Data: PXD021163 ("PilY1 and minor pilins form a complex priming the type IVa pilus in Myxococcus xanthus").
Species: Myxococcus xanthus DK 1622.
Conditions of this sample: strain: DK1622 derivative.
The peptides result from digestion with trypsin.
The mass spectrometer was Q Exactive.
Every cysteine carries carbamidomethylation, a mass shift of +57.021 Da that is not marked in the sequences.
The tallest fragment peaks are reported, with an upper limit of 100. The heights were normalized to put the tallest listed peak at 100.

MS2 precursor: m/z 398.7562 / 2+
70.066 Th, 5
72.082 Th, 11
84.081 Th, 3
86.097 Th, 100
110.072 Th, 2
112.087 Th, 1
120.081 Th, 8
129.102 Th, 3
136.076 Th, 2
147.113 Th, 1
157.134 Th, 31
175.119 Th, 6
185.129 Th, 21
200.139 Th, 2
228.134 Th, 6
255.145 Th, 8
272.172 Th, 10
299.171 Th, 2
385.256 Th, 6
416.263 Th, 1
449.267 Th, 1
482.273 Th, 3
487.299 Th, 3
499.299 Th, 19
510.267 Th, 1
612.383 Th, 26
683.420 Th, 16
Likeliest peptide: LALNIPR - fairly confident
Elemental formula: C36H65N11O9
Precursor mass error: +1.5 ppm
Observed mass: 795.498 Da
Identified fragments: {"175.119": "y1", "272.172": "y2", "385.256": "y3", "499.299": "y4", "612.383": "y5", "683.420": "y6", "185.129": "b2", "255.145": "y2-NH3", "482.273": "y4-NH3", "157.134": "a2", "200.139": "internal LN-CO", "228.134": "internal LN", "299.171": "internal ALN", "70.066": "Imm-P", "86.097": "Imm-L/I", "112.087": "Imm-R-NH3"}